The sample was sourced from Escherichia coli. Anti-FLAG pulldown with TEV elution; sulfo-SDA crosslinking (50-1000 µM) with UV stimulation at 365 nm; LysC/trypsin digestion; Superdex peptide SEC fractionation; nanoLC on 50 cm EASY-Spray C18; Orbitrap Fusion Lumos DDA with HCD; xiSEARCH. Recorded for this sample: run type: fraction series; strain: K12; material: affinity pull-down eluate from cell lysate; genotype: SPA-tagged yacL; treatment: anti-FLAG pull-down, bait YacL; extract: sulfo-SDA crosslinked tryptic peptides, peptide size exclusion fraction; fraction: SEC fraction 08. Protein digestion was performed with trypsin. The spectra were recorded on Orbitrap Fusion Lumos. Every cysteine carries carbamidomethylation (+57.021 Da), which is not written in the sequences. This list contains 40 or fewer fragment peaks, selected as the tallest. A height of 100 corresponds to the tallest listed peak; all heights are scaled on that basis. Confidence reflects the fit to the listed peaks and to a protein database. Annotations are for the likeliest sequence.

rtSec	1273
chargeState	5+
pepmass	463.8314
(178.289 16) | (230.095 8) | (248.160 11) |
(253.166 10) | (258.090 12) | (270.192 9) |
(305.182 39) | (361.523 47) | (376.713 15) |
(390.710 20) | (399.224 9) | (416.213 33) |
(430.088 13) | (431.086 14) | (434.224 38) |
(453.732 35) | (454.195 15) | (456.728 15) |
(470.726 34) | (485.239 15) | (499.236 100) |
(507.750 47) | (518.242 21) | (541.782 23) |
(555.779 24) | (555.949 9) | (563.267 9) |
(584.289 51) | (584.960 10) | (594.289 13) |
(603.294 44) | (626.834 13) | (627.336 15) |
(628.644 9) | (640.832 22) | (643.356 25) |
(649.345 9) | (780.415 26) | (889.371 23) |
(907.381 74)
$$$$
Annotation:
248.160 → y2
305.182 → y3
434.224 → y4
563.267 → y5
907.381 → y8
454.195 → y8^2
518.242 → y9^2
603.294 → y11^2
270.192 → b2
643.356 → b5
780.415 → b6
390.710 → b6^2
470.726 → b7^2
499.236 → b8^2
555.779 → b9^2
584.289 → b10^2
640.832 → b11^2
555.949 → b14^3
584.960 → b15^3
416.213 → y4-H2O
889.371 → y8-H2O
594.289 → y11-H2O^2
253.166 → b2-NH3
230.095 → internal-PC-CO
258.090 → internal-PC
Proposed sequence: IRFPEHCGIGIKPCSEEGTK
Match probability: 0.99
Mods: only the fixed ones
Theoretical neutral mass: 2314.1198 Da
Precursor mass error: +0.3 ppm
Intensity explained: 70%
Backbone bonds with an ion: 14 of 19
Source protein: Isocitrate dehydrogenase [NADP] (icd, P08200)
Location: 188-207
Organism: Escherichia coli
Observed mass: 2314.121 Da